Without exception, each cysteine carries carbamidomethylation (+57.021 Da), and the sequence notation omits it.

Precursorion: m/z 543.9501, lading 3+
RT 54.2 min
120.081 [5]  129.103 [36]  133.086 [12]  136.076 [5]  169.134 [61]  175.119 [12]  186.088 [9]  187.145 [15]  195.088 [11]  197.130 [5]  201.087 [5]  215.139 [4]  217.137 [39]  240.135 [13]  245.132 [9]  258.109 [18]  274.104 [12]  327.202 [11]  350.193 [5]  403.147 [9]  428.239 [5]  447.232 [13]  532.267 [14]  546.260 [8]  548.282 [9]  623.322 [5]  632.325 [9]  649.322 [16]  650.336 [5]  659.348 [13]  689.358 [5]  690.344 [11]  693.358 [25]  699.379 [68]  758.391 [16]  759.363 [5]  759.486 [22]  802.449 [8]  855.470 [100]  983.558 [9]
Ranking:
1. LMSDAEKPVLNQER (90%)
Precursor mass error: +5.7 ppm
Explained intensity: 38%
Bonds covered: 6 of 13
Source protein: Nesprin-2 (Syne2, Q6ZWQ0)
Residues: 1182-1195
Order not fixed by the main ion series: L1-M2, S3-E6, P8-V9, N11-E13
What each peak is: 175.119 y1 +R, 546.260 y4 +NQE, 659.348 y5 +L, 855.470 y7 +PV, 428.239 y7^2+, 983.558 y8 +K, 693.358 y12^2+, 245.132 b2 +LM, 217.137 a2, 274.104 SDA internal, 327.202 VLN internal, 403.147 SDAE internal

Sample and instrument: The sample is from Mus musculus. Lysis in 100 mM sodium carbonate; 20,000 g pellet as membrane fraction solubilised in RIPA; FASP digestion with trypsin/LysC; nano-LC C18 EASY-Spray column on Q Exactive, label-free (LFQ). Sample details: strain: EL4; tumor type: T cell lymphoma; extract: membrane-enriched fraction. The peptides come from proteins digested with trypsin. The mass spectrometer used was Q Exactive, with HCD as the fragmentation method.